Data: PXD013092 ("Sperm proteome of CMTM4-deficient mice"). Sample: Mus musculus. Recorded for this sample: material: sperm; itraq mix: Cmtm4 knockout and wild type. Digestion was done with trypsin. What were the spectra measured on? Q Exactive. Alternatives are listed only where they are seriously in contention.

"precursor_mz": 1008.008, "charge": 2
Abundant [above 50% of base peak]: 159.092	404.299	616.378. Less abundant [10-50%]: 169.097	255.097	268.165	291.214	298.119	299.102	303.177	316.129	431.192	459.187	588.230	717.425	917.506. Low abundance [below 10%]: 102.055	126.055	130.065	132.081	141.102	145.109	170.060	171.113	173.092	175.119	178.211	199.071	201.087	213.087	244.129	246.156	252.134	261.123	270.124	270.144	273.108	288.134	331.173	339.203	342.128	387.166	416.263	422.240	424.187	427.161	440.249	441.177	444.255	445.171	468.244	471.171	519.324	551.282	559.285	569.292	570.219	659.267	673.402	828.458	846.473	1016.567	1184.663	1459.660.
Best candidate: (ac)-TEWEAATPAVAETPDIK(itraq4)
Reliability: 99%
Mods: acetylation on the N-terminus and an iTRAQ 4-plex tag on K17
Calculated monoisotopic mass: 2014.0017 Da
Bond coverage: 13 of 16
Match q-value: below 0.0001
Source protein: Small ribosomal subunit protein uS7 (Rps5, P97461)
Residues: 2-18
Species: Mus musculus
Precursor neutral mass: 2014.001 Da
Explained peaks: 291.21 is y(1)+, 404.30 is y(2)+, 519.32 is y(3)+, 616.38 is y(4)+, 717.43 is y(5)+, 846.47 is y(6)+, 917.51 is y(7)+, 1016.57 is y(8)+, 1184.66 is y(10)+, 273.11 is b(2)+, 459.19 is b(3)+, 588.23 is b(4)+, 659.27 is b(5)+, 828.46 is y(6)-H2O+, 255.10 is b(2)-H2O+, 441.18 is b(3)-H2O+, 570.22 is b(4)-H2O+, 431.19 is a(3)+, 141.10 is int. PA-CO, 169.10 is int. PA, 171.11 is int. AV, 173.09 is int. AT, 201.09 is int. EA, 213.09 is int. PD, 244.13 is int. AAT, 252.13 is int. ATP-H2O, 268.17 is int. PAV, 270.14 is int. ATP, 288.13 is int. EW-CO, 298.12 is int. EW-H2O, 316.13 is int. EW, 339.20 is int. PAVA, 387.17 is int. WEA, 427.16 is int. EWE-H2O, 445.17 is int. EWE, 468.24 is int. PAVAE, 569.29 is int. PAVAET, 102.06 is Imm-E, 159.09 is Imm-W, 145.11 is cleaved tag